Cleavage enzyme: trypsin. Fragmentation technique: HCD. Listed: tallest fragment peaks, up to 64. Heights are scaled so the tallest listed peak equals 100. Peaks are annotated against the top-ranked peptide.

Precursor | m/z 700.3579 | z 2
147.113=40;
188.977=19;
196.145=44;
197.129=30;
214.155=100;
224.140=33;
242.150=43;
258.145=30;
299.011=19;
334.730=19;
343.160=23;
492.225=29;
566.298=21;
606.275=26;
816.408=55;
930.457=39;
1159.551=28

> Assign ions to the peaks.
147.113  y1+
214.155  a2+
224.140  b2-H2O+
242.150  b2+
258.145  y2-H2O+
343.160  internal IDN
492.225  y4+
566.298  b5-H2O+
606.275  y5+
816.408  y7+
930.457  y8+

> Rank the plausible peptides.
QIIDNPINTDEK
Estimated confidence: 99%
Other possibilities: -

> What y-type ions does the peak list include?
y1, y4, y5, y7 and y8.

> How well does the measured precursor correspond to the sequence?
Since the calculated m/z is 700.3568, the error works out to +1.6 ppm.